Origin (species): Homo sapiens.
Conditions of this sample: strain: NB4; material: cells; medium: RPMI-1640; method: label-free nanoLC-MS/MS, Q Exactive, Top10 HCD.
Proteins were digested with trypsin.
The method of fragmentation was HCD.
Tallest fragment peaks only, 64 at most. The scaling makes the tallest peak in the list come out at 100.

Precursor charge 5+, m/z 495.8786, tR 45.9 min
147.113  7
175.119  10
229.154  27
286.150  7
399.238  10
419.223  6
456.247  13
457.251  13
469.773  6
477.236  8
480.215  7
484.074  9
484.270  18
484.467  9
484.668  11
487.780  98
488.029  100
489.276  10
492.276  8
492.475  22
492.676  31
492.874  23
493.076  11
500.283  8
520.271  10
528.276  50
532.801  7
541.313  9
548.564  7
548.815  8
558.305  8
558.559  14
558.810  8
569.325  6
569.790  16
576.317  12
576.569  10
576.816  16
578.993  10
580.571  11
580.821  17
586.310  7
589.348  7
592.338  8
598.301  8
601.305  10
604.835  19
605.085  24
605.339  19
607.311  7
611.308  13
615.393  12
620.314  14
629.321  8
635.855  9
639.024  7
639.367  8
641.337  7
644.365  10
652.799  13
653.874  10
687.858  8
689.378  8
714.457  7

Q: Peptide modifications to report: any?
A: No modification to report.

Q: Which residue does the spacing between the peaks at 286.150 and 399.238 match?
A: The separation is 113.088, consistent with leucine or isoleucine (L/I) at residue mass 113.084.

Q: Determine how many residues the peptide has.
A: The peptide has 22 residues.

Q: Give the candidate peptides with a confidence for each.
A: REIEGRAIRLELQGPRGSPNAR
Conf.: high, 99%

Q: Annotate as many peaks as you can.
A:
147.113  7 ?
175.119  10 y1
229.154  27 ?
286.150  7 b2
399.238  10 b3
419.223  6 y8-NH3++
456.247  13 y9++
457.251  13 y4
469.773  6 ?
477.236  8 ?
480.215  7 ?
484.074  9 ?
484.270  18 ?
484.467  9 ?
484.668  11 ?
487.780  98 ?
488.029  100 ?
489.276  10 ?
492.276  8 p-H2O^5
492.475  22 p-NH3^5
492.676  31 p-NH3^5 iso1
492.874  23 p-NH3^5 iso2
493.076  11 p-NH3^5 iso3
500.283  8 a4
520.271  10 y10++
528.276  50 b4
532.801  7 b9-NH3++
541.313  9 b9++
548.564  7 ?
548.815  8 ?
558.305  8 ?
558.559  14 ?
558.810  8 ?
569.325  6 ?
569.790  16 ?
576.317  12 ?
576.569  10 ?
576.816  16 y11++
578.993  10 y16+++
580.571  11 ?
580.821  17 ?
586.310  7 ?
589.348  7 b10-NH3++
592.338  8 ?
598.301  8 ?
601.305  10 y6
604.835  19 ?
605.085  24 ?
605.339  19 ?
607.311  7 ?
611.308  13 ?
615.393  12 ?
620.314  14 ?
629.321  8 ?
635.855  9 ?
639.024  7 ?
639.367  8 ?
641.337  7 y12++
644.365  10 ?
652.799  13 ?
653.874  10 b11-NH3++
687.858  8 ?
689.378  8 ?
714.457  7 ?

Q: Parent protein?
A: Nucleolin (NCL, P19338), residues 546 to 567.

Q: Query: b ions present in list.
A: b2, b3, b4 and b9.

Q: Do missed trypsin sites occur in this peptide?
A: 4 missed: after R1, R6, R9 and R16.